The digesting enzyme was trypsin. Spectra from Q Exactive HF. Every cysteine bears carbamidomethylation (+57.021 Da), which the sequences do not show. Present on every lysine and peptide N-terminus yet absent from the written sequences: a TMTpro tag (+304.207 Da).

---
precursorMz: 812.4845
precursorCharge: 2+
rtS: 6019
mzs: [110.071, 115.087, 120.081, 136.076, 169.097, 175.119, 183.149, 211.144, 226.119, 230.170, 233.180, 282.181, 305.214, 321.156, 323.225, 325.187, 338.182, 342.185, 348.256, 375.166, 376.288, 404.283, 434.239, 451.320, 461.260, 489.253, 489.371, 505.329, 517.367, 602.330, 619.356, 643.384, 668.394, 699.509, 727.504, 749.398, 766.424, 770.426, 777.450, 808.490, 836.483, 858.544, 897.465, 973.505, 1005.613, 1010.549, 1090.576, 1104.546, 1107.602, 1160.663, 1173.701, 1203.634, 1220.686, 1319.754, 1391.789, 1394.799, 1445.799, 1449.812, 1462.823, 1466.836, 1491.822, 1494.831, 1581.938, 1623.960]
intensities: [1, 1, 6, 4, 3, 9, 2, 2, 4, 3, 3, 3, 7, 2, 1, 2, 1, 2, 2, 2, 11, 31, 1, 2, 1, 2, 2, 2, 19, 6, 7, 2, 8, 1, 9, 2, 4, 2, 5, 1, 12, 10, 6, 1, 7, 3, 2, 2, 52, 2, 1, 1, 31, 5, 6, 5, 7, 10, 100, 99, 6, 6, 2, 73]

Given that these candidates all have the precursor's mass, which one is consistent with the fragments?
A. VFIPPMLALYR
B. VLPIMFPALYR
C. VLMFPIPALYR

Result: B, VLPIMFPALYR. Matched b and y ions per candidate: 7 for A, 14 for B and 9 for C.

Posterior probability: 99%
Peak identities: [(120.08, "immonium F"), (136.08, "immonium Y"), (175.12, "y1"), (282.18, "PAL internal"), (305.21, "intact tag"), (321.16, "y2-NH3"), (338.18, "y2"), (342.19, "PIM internal"), (376.29, "a1"), (404.28, "b1"), (434.24, "y3-NH3"), (489.25, "PIMF internal"), (489.37, "a2"), (517.37, "b2"), (602.33, "y5-NH3"), (619.36, "y5"), (699.51, "a4"), (727.50, "b4"), (749.40, "y6-NH3"), (766.42, "y6"), (858.54, "b5"), (897.47, "y7"), (1005.61, "b6"), (1010.55, "y8"), (1090.58, "y9-NH3"), (1107.60, "y9"), (1173.70, "b8"), (1220.69, "y10"), (1623.96, "p")]